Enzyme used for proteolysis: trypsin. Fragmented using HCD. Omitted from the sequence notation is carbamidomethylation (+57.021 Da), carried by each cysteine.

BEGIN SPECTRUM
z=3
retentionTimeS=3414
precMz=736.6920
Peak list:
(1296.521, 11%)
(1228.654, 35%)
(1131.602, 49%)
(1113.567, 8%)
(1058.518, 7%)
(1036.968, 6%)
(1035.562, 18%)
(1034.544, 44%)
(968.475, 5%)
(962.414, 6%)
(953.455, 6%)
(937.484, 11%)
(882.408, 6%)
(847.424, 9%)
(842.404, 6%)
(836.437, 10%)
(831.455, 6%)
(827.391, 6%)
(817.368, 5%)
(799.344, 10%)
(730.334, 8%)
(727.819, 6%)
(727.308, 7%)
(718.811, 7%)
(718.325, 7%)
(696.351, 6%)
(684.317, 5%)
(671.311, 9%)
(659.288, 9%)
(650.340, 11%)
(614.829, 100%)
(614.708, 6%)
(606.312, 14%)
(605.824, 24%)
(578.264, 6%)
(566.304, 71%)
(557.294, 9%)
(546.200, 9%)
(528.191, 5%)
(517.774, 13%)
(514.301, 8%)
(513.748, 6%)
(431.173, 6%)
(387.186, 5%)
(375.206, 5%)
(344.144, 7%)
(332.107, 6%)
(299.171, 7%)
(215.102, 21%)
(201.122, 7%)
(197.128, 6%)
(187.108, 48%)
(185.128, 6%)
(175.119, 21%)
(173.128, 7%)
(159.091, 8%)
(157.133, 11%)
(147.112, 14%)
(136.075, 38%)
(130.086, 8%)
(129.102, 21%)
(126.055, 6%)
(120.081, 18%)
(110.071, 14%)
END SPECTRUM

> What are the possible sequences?
DVESDLASYPPPTVSSSLTSR (99%)

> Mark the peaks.
136.075 → immonium Y
157.133 → internal-LA-CO
173.128 → internal-TV-CO
175.119 → y1
185.128 → internal-LA
187.108 → a2
201.122 → internal-TV
215.102 → b2
332.107 → internal-ESD
344.144 → b3
387.186 → internal-SDLA
431.173 → b4
517.774 → y10^2
528.191 → b5-H2O
546.200 → b5
557.294 → y11-H2O^2
566.304 → y11^2
605.824 → y12-H2O^2
606.312 → y12-NH3^2
614.829 → y12^2
650.340 → y6
659.288 → b6
696.351 → y13^2
730.334 → b7
799.344 → b8-H2O
817.368 → b8
836.437 → y8
937.484 → y9
962.414 → b9-H2O
1034.544 → y10
1131.602 → y11
1228.654 → y12

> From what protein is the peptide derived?
Protein bassoon (Bsn, O88737, Mus musculus), residues 3389 to 3409.

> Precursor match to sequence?
The mass error is -2.4 ppm, as the calculated m/z is 736.6937.

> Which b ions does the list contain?
b2, b3, b4, b5, b6, b7 and b8.